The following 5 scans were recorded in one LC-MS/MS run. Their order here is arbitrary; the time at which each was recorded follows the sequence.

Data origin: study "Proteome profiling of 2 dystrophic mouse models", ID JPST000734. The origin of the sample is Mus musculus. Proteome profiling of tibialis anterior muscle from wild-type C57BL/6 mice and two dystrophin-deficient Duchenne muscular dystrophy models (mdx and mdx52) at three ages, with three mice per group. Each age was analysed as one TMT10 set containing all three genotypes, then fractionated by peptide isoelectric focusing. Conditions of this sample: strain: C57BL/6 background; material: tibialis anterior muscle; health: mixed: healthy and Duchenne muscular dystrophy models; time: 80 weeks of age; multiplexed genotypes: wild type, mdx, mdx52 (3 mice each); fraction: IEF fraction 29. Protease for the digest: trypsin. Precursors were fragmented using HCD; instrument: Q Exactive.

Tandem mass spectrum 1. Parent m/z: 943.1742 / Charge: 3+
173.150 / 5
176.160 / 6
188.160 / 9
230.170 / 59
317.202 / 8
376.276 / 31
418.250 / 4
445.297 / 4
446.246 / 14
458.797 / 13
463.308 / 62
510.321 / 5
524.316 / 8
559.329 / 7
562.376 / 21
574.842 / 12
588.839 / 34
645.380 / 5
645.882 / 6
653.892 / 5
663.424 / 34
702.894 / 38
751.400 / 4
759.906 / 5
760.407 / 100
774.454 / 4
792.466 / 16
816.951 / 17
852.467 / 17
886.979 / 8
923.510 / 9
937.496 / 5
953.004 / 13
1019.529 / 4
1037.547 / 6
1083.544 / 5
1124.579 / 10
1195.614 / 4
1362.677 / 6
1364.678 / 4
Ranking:
* (tmt)-SELK(tmt)MEIDDLASNMETVSK(tmt), almost certain, 99%
Ion assignments:
tag ion: 230.170
b1: 317.202
y1: 376.276
a2: 418.250
y2-H2O: 445.297
b2: 446.246
b4^2: 458.797
y2: 463.308
b5^2: 524.316
b3: 559.329
y3: 562.376
b6^2: 588.839
b7^2: 645.380
b7^2 13C: 645.882
y4: 663.424
b8^2: 702.894
b9-H2O^2: 751.400
b9^2: 760.407
y5-H2O: 774.454
y5: 792.466
b10^2: 816.951
b11^2: 852.467
b12-H2O^2: 886.979
y6: 923.510
p-NH3^3: 937.496
b13^2: 953.004
y7: 1037.547
y8: 1124.579
y9: 1195.614
Retention time: 55.7 min

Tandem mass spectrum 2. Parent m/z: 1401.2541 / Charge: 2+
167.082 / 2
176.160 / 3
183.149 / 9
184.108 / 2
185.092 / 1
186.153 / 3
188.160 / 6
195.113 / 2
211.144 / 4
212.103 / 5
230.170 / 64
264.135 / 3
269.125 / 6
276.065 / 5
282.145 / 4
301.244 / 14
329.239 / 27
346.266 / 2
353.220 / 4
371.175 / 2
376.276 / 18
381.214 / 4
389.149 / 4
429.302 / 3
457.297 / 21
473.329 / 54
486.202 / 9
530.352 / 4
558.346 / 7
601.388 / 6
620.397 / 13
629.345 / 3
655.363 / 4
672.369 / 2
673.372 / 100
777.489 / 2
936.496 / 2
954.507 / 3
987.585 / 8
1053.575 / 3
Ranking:
* (tmt)-VQTDPPSVPIC(cam)DLYPNGVFPK(tmt), almost certain, 99%
Ion assignments:
int PS-H2O: 167.082
int PI-CO: 183.149
int PN-CO: 184.108
int PS: 185.092
int PP: 195.113
int PI: 211.144
int PN: 212.103
tag ion: 230.170
int PPS-H2O: 264.135
int PNG: 269.125
int C(cam)D: 276.065
int PPS: 282.145
a1: 301.244
b1: 329.239
int PIC(cam): 371.175
y1: 376.276
int PPSV: 381.214
int IC(cam)D: 389.149
a2: 429.302
b2: 457.297
y2: 473.329
int PIC(cam)D: 486.202
a3: 530.352
b3: 558.346
y3: 620.397
b4-H2O: 655.363
b4: 673.372
b7-H2O: 936.496
b7: 954.507
y7: 987.585
b8: 1053.575
Retention time: 56.7 min

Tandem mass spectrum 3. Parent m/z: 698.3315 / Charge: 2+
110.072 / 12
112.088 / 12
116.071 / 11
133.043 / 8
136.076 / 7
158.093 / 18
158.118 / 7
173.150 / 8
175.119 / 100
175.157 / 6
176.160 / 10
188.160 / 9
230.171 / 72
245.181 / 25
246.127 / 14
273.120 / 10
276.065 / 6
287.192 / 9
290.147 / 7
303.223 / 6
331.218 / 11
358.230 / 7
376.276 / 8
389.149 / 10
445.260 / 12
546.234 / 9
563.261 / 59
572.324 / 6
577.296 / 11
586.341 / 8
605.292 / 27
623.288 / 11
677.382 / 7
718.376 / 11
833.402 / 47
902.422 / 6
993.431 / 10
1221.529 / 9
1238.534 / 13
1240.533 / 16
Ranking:
* (tmt)-TNC(cam)LDC(cam)LDR, almost certain, 99%
Ion assignments:
immonium R-NH3: 112.088
immonium C(cam): 133.043
y1-NH3: 158.093
y1: 175.119
tag ion: 230.171
y2-NH3: 273.120
int DC(cam): 276.065
y2: 290.147
a1: 303.223
b1: 331.218
int C(cam)LD: 389.149
b2: 445.260
y4-NH3: 546.234
y4: 563.261
a3: 577.296
b3: 605.292
b4: 718.376
b5: 833.402
b6: 993.431
Retention time: 32.4 min

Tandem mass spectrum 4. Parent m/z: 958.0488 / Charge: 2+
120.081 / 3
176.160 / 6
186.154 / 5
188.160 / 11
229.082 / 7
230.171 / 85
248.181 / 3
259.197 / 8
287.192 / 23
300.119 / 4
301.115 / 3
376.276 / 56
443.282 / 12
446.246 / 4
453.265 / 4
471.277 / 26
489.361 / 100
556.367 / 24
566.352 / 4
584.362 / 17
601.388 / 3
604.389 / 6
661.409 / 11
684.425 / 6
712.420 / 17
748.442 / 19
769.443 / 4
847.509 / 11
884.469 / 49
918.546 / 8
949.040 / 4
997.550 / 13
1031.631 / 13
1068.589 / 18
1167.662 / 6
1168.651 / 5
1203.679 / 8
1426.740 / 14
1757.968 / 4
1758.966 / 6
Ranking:
* (tmt)-GPSLQGDLAVSGDIK(tmt), almost certain, 99%
Ion assignments:
tag ion: 230.171
a1: 259.197
b1: 287.192
int QGD: 301.115
y1: 376.276
a3: 443.282
b3-H2O: 453.265
b3: 471.277
y2: 489.361
a4: 556.367
b4-H2O: 566.352
b4: 584.362
y3: 604.389
y4: 661.409
a5: 684.425
b5: 712.420
y5: 748.442
b6: 769.443
y6: 847.509
b7: 884.469
y7: 918.546
p-H2O^2: 949.040
b8: 997.550
y8: 1031.631
b9: 1068.589
b10: 1167.662
y10: 1203.679
b13: 1426.740
Retention time: 46.9 min

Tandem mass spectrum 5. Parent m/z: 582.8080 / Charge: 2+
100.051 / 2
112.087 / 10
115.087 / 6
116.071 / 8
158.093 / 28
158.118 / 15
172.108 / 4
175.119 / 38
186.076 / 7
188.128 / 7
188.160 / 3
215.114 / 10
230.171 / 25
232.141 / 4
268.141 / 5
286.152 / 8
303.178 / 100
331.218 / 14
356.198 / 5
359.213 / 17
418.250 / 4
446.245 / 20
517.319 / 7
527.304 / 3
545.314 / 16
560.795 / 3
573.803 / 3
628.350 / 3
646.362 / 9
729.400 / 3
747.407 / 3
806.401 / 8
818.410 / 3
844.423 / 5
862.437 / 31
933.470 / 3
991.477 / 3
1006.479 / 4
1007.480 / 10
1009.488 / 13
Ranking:
* (tmt)-ESVTTDAGR, almost certain, 99%
Ion assignments:
immonium R-NH3: 112.087
y1-NH3: 158.093
y1: 175.119
y2-NH3: 215.114
tag ion: 230.171
y2: 232.141
y3-NH3: 286.152
y3: 303.178
a1: 331.218
b1: 359.213
a2: 418.250
b2: 446.245
a3: 517.319
b3-H2O: 527.304
b3: 545.314
p-H2O^2: 573.803
b4-H2O: 628.350
b4: 646.362
b5-H2O: 729.400
b5: 747.407
y8: 806.401
b6-H2O: 844.423
b6: 862.437
b7: 933.470
Retention time: 17.6 min